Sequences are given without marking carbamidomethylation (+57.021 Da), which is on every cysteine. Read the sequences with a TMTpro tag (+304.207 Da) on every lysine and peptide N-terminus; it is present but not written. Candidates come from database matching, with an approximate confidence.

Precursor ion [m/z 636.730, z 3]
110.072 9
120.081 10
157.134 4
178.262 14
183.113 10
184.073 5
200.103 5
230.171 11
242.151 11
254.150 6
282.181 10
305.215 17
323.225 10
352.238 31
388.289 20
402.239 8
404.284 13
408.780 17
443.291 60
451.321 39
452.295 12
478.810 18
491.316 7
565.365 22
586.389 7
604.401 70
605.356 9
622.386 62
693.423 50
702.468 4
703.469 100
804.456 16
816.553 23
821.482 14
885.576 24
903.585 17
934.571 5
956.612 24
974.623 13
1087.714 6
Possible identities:
1) VSLVLSALQAGNK: almost certain, 99%
PTMs: only the fixed ones
Formula: C73[13C]14H152N18[15N]4O24
Theoretical neutral mass: 1907.1701 Da
Intensity explained: 68%
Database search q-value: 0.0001
Protein match: Talin-2 (Tln2, Q71LX4)
Position in protein: 1873-1885
Peak labels: 703.469 [b4], 604.401 [b3], 622.386 [y3], 693.423 [y4], 451.321 [y1], 885.576 [b6-H2O], 956.612 [b7-H2O], 816.553 [b5], 565.365 [y2], 903.585 [b6], 305.215 [tag ion], 804.456 [y5-NH3], 821.482 [y5], 974.623 [b7], 404.284 [b1], 242.151 [internal-LQ], 605.356 [y3-NH3], 491.316 [b2], 586.389 [b3-H2O], 1087.714 [b8], 934.571 [y6], 200.103 [internal-QA]

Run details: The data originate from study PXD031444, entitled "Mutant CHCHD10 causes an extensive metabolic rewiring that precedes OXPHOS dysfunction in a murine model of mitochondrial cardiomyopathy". Species: Mus musculus. Experimental condition: material: heart. Enzymatic digestion was performed using trypsin. Instrument = Orbitrap Fusion Lumos; fragmentation = HCD.